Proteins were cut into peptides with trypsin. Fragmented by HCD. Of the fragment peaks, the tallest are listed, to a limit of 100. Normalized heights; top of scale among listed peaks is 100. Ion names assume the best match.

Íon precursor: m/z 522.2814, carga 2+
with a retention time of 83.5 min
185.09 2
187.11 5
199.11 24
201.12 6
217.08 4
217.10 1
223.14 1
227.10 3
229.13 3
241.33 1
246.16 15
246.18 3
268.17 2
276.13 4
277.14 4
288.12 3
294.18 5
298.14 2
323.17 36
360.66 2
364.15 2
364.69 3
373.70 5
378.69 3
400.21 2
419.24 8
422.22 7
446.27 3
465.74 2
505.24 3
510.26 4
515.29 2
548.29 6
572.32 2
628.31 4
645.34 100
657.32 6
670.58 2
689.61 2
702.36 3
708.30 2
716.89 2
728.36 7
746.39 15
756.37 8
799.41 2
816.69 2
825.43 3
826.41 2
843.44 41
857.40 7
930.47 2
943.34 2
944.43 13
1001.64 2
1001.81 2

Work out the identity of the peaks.
185.09	internal-SP
199.11	internal-PT
201.12	b2
227.10	internal-PE
323.17	y5++
364.69	y6-H2O++
373.70	y6++
419.24	y3
422.22	y7++
465.74	y8++
548.29	y4
628.31	y5-NH3
645.34	y5
746.39	y6
825.43	y7-H2O
826.41	y7-NH3
843.44	y7
930.47	y8

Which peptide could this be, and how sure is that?
LSPTPEMIR
Match probability: 99%
Also possible: none

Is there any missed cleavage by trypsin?
No missed sites.

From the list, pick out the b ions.
b2.

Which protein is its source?
P840 reaction center 17 kDa protein (pscD, Q8KEP5), residues 60 to 68.